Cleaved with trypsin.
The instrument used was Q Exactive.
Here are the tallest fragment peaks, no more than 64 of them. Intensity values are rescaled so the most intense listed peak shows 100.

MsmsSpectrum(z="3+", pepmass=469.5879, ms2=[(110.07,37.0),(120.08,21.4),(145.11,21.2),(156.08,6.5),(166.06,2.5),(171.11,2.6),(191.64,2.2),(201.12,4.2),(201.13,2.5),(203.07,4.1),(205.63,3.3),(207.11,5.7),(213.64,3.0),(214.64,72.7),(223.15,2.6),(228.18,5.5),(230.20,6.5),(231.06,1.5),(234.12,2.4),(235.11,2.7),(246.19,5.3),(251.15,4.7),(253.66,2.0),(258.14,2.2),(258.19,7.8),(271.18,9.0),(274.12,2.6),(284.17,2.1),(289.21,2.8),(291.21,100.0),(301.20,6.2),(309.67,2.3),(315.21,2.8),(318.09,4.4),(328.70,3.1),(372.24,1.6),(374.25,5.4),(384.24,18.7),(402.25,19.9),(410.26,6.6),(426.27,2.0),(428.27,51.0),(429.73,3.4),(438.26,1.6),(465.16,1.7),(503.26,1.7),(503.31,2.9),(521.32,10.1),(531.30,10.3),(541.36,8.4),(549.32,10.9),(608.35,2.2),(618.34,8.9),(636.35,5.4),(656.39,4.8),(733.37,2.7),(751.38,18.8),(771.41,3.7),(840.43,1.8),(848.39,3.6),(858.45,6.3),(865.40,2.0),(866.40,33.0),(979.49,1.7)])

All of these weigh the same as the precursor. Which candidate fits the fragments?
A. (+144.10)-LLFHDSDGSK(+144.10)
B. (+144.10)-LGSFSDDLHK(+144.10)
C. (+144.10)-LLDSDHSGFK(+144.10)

B, which is (+144.10)-LGSFSDDLHK(+144.10). Tally of matched b and y ions: 2 for A, 19 for B and 2 for C.

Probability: 0.99
Annotated peaks: 110.07 (immonium H); 120.08 (immonium F); 145.11 (whole tag); 203.07 (int(SD)); 207.11 (int(SF-CO)); 214.64 (y2^2); 223.15 (int(LH-CO)); 230.20 (a1); 231.06 (int(DD)); 235.11 (int(SF)); 251.15 (int(LH)); 258.19 (b1); 271.18 (y3^2); 291.21 (y1); 315.21 (b2); 318.09 (int(SDD)); 328.70 (y4^2); 374.25 (a3); 384.24 (b3-H2O); 402.25 (b3); 410.26 (y2-H2O); 428.27 (y2); 429.73 (y6^2); 465.16 (int(FSDD)); 503.26 (y7^2); 521.32 (a4); 531.30 (b4-H2O); 541.36 (y3); 549.32 (b4); 608.35 (a5); 618.34 (b5-H2O); 636.35 (b5); 656.39 (y4); 733.37 (b6-H2O); 751.38 (b6); 771.41 (y5); 840.43 (y6-H2O); 848.39 (b7-H2O); 858.45 (y6); 866.40 (b7); 979.49 (b8)